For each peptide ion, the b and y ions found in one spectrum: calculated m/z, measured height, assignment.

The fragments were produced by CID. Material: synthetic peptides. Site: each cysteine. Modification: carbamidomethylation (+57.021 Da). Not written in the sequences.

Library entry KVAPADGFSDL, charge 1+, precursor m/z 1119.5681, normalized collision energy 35
396.261 1 b4
467.298 4 b5
538.251 2 y5
582.325 57 b6
639.346 2 b7
653.278 4 y6
724.315 1 y7
786.414 13 b8
821.368 100 y8
873.446 10 b9
892.405 44 y9
988.473 61 b10
991.473 2 y10

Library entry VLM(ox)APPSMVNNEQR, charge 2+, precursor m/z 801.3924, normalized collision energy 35
303.178 2 y2
360.195 15 b3
431.232 16 b4
432.220 4 y3
528.285 4 b5
546.263 3 y4
586.280 48 y10(2+)
621.798 6 y11(2+)
660.306 13 y5
695.316 24 y12(2+)
712.370 3 b7
751.858 5 y13(2+)
759.374 11 y6
843.410 6 b8
890.415 5 y7
942.479 8 b9
977.447 2 y8
1056.522 2 b10
1074.500 14 y9
1170.565 2 b11
1171.552 100 y10
1242.590 21 y11
1299.607 2 b12
1427.666 2 b13

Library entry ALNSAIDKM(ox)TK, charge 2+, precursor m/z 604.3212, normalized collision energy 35
185.128 9 b2
248.160 4 y2
299.171 9 b3
386.203 9 b4
395.196 17 y3
411.723 9 y7(2+)
455.239 9 y8(2+)
457.241 22 b5
480.745 17 b9(2+)
512.261 100 y9(2+)
523.291 65 y4
568.803 26 y10(2+)
570.325 9 b6
638.318 35 y5
685.352 22 b7
751.402 61 y6
822.439 30 y7
909.471 30 y8
960.482 9 b9
1023.514 22 y9
1061.530 9 b10

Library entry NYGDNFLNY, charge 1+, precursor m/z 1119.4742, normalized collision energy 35
409.208 3 y3
450.162 4 b4
556.277 5 y4
564.205 11 b5
670.320 8 y5
711.273 34 b6
785.346 4 y6
824.357 53 b7
842.368 24 y7
938.400 100 b8
1005.431 28 y8

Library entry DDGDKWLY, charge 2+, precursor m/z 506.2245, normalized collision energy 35
182.081 63 y1
231.061 9 b2
288.083 1 b3
295.165 9 y2
359.146 3 b6(2+)
403.110 5 b4
415.688 17 b7(2+)
448.711 3 y7(2+)
481.245 3 y3
531.205 3 b5
609.340 5 y4
717.284 10 b6
724.366 2 y5
781.388 16 y6
830.368 100 b7

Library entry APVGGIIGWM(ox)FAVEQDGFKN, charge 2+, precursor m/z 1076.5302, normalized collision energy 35
325.187 1 b4
382.208 3 b5
408.224 2 y3
465.246 20 y4
495.293 31 b6
577.777 4 y10(2+)
580.273 30 y5
608.377 44 b7
665.398 11 b8
708.331 17 y6
829.388 6 y14(2+)
837.374 70 y7
851.477 26 b9
885.930 9 y15(2+)
914.440 3 y16(2+)
936.442 35 y8
942.951 12 y17(2+)
992.485 7 y18(2+)
998.513 22 b10
1007.479 26 y9
1010.503 3 b19(2+)
1041.012 9 y19(2+)
1145.581 19 b11
1154.548 38 y10
1216.618 25 b12
1301.583 34 y11
1315.687 64 b13
1444.729 23 b14
1487.662 23 y12
1544.684 100 y13
1572.788 10 b15
1657.768 35 y14
1687.815 23 b16
1744.836 3 b17
1770.852 5 y15
1827.873 4 y16
1884.895 5 y17
1891.905 8 b18
1983.963 2 y18

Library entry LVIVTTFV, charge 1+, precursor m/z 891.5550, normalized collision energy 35
265.155 1 y2
326.244 5 b3
425.312 7 b4
467.250 6 y4
526.360 16 b5
566.318 10 y5
627.408 25 b6
679.403 5 y6
774.476 100 b7